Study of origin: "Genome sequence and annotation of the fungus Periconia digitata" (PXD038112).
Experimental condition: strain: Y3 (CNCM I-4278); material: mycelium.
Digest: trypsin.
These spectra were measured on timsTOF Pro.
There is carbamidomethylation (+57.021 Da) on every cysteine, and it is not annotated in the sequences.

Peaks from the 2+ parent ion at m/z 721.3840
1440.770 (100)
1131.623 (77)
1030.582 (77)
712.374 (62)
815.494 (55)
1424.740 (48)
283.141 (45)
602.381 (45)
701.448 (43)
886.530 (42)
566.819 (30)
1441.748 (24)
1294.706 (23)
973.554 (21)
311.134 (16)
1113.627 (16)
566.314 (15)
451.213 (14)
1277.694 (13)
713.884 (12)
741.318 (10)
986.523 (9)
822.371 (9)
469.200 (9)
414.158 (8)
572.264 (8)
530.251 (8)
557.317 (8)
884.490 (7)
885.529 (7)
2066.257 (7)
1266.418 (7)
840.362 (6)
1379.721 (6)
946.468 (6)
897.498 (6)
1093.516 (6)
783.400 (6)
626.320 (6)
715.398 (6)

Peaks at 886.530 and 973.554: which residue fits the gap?
The two peaks differ by 87.024; this matches serine (S), residue mass 87.032.

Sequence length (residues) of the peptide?
It has 14 residues.

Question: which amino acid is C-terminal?
K, that is, lysine.

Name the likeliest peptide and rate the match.
FYTGSANVGTIIAK (99%)

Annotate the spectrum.
283.141 [a2], 311.134 [b2], 469.200 [b4], 557.317 [y12-H2O++], 566.314 [y12++], 602.381 [y6], 701.448 [y7], 712.374 [precursor-H2O++], 741.318 [b7], 815.494 [y8], 822.371 [b8-H2O], 886.530 [y9], 973.554 [y10], 1030.582 [y11], 1093.516 [b11-H2O], 1113.627 [y12-H2O], 1131.623 [y12], 1294.706 [y13], 1441.748 [precursor]